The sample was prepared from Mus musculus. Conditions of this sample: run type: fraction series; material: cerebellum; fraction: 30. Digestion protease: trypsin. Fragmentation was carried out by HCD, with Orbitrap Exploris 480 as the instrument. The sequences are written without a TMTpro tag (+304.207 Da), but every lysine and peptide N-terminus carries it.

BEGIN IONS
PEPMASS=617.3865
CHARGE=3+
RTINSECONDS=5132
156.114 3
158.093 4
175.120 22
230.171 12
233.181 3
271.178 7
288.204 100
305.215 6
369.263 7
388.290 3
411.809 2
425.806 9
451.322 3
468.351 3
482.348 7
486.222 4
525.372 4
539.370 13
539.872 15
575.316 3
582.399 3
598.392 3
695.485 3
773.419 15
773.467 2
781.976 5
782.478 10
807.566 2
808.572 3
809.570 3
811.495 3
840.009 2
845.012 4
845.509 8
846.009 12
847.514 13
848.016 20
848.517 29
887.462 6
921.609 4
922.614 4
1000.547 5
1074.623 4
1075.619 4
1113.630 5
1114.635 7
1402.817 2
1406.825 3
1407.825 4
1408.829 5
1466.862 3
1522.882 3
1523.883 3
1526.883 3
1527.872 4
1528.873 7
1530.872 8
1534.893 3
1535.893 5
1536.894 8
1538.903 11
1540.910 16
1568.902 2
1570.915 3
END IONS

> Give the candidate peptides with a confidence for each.
1. KLLNPTTADLR (99%)

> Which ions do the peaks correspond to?
y(1)-NH3 (158.093), y(1) (175.120), y(2)-NH3 (271.178), y(2) (288.204), tag ion (305.215), b(1) 2+ (369.263), b(2) 2+ (425.806), b(3) 2+ (482.348), int PTTAD (486.222), b(4) 2+ (539.370), b(4) 2+ isotope (539.872), y(5) (575.316), y(7) (773.419), b(9)-NH3 2+ (773.467), b(9) 2+ (781.976), y(8) (887.462), y(9) (1000.547), y(10) (1113.630)

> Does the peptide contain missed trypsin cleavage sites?
After K1; 1 in total.

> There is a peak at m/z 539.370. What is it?
The signal at m/z 539.370 corresponds to b(4) 2+, namely the first 4 residues (KLLN), charge 2+.